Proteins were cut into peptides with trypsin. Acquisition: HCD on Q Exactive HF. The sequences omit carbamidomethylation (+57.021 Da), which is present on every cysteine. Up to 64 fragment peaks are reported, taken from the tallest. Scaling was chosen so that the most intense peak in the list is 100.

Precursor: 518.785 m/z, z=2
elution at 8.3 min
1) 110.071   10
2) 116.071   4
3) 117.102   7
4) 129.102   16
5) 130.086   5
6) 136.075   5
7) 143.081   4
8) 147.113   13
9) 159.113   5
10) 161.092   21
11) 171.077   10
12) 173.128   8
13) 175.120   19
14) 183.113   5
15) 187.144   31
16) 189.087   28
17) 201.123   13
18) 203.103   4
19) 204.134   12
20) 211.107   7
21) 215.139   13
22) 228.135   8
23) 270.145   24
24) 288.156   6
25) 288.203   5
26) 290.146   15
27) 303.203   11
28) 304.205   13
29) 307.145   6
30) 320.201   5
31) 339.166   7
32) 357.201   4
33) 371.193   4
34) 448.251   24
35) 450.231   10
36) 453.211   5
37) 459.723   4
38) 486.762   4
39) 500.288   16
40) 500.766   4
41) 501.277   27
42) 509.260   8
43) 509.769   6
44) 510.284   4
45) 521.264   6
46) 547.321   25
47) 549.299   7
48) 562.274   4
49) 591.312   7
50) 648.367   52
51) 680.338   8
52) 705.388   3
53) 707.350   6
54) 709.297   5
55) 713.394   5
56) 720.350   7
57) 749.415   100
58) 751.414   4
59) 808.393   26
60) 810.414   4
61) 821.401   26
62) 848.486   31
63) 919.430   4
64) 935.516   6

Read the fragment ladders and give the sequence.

The precursor appears at m/z 518.785 with charge 2+; its neutral mass is 1035.555 Da.

Here is the y series, read from the C-terminus and starting from water plus a proton (19.018):
y1 175.120: +156.102 = R
y? 448.251: +273.131 = a gap that could be C(+57.02) + L/I, or S + W
y? 547.321: +99.070 = V
y? 648.367: +101.046 = T
y? 749.415: +101.048 = T
y? 848.486: +99.071 = V
y? 935.516: +87.030 = S
Gap from the last y ion to MH+: 101.05 = T

b ladder, starting at 1.007 for a proton, read from the N-terminus:
b2 189.087: +188.080 = a gap that could be G + M, or S + T
b3 288.156: +99.069 = V

The steps fix TSVTTV<273.131>R, where a mass stands for residues that they leave open.

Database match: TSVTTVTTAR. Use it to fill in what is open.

The gap of 273.131 is TTA, calculated 273.132.
Its calculated mass is 1035.556 Da, and the precursor gives 1035.555.

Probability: 0.99
Fragment annotation: 175.120: y(1); 448.251: y(4); 547.321: y(5); 648.367: y(6); 749.415: y(7); 848.486: y(8); 935.516: y(9); 189.087: b(2); 288.156: b(3); 171.077: b(2)-H2O; 270.145: b(3)-H2O; 371.193: b(4)-H2O; 161.092: a(2); 173.128: VT-CO internal; 183.113: VT-H2O internal; 201.123: VT internal; 203.103: TT internal